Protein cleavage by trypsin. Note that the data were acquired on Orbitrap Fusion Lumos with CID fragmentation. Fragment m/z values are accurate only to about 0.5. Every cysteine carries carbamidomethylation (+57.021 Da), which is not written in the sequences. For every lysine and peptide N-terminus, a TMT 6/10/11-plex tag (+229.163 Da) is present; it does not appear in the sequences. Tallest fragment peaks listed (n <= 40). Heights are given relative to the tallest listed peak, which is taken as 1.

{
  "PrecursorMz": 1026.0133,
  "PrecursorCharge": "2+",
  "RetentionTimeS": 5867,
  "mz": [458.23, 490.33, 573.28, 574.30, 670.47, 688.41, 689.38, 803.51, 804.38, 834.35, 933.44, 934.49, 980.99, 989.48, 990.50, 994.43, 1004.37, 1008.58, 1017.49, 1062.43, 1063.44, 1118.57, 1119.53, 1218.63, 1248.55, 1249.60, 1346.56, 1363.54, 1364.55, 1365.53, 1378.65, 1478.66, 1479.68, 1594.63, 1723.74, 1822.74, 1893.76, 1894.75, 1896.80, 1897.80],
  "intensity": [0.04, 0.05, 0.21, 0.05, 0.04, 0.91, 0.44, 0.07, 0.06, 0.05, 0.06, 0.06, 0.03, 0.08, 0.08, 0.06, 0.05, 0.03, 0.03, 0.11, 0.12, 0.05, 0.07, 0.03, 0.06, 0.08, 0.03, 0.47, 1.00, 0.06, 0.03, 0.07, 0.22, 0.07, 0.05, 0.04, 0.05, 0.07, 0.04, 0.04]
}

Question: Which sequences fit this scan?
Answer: VEDTCVEWDPTGGK
Estimated confidence: high

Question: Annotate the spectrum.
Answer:
* 458.23 = b2
* 490.33 = y3
* 573.28 = b3
* 670.47 = y5-H2O
* 688.41 = y5
* 689.38 = y5 iso1
* 803.51 = y6
* 834.35 = b5
* 933.44 = b6
* 989.48 = y7
* 1062.43 = b7
* 1118.57 = y8
* 1248.55 = b8
* 1346.56 = b9-NH3
* 1363.54 = b9
* 1478.66 = y11

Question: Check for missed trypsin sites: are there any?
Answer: No missed cleavages.

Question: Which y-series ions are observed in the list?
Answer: y3, y5, y6, y7, y8 and y11.

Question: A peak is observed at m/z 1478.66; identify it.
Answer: It is y11 at m/z 1478.66: the last 11 residues (TCVEWDPTGGK), charge 1+.